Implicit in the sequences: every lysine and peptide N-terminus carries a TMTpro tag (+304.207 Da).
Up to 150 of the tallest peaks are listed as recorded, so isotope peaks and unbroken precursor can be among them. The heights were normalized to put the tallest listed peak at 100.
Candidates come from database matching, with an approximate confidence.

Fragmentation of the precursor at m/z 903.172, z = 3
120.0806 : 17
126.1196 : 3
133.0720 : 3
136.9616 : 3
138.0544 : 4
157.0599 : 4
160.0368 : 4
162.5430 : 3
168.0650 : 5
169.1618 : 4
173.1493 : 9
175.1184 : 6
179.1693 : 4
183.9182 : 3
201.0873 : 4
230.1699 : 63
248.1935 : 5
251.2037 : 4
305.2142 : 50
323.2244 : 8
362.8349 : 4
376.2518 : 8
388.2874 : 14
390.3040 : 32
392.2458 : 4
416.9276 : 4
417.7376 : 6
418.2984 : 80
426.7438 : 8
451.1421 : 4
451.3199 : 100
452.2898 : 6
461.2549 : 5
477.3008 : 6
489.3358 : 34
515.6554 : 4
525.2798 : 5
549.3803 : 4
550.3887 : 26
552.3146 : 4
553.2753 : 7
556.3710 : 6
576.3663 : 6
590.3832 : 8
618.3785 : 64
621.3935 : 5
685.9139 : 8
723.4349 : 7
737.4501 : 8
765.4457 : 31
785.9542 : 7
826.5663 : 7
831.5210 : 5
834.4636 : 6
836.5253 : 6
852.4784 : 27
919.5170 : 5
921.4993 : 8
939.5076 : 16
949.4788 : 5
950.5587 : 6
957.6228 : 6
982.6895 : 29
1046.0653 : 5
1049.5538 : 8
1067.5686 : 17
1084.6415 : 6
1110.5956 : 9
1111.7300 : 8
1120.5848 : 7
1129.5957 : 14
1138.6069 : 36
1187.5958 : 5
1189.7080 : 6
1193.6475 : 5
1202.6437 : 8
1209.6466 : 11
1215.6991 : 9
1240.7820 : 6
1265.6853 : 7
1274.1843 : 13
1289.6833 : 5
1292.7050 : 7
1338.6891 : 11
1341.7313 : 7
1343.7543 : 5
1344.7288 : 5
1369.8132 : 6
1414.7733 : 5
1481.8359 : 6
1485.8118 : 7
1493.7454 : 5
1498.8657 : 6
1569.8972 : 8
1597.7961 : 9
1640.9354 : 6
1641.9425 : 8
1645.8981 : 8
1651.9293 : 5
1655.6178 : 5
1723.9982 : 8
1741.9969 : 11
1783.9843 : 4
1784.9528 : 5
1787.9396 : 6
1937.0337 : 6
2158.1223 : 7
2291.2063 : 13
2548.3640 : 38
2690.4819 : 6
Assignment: LAEFSSQAAEEEEKVK
Match confidence: confident
Modifications: only the fixed ones
Formula: C101[13C]21H198N22[15N]6O39
Intensity explained: 56%
Backbone bonds with an ion: 15 of 15
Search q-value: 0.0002
From protein: Myosin-14 (Myh14, Q6URW6)
What each peak is: 120.08 (imm(F)) | 126.12 (reporter) | 201.09 (internal AE) | 305.21 (tag ion) | 390.30 (a1) | 418.30 (b1) | 451.32 (y1) | 489.34 (b2) | 550.39 (y2) | 556.37 (y4 2+) | 590.38 (a3) | 618.38 (b3) | 737.45 (a4) | 765.45 (b4) | 834.46 (b5-H2O) | 852.48 (b5) | 919.52 (y11-H2O 2+) | 921.50 (b6-H2O) | 939.51 (b6) | 982.69 (y3) | 1049.55 (b7-H2O) | 1067.57 (b7) | 1111.73 (y4) | 1138.61 (b8) | 1209.65 (b9) | 1240.78 (y5) | 1338.69 (b10) | 1369.81 (y6) | 1481.84 (y7-NH3) | 1498.87 (y7) | 1569.90 (y8) | 1640.94 (y9) | 1641.94 (y9 M+1) | 2158.12 (b14)

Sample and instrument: Material from Mus musculus was analysed. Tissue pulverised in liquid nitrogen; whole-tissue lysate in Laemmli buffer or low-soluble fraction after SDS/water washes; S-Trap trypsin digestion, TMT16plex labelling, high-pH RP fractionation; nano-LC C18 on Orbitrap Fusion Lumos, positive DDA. The sample: strain: C57BL/6J; genotype: wild type; mixed in run: ages 6, 15, 24 and 30 months. Digest: trypsin. Mass spectrometer: Orbitrap Fusion Lumos.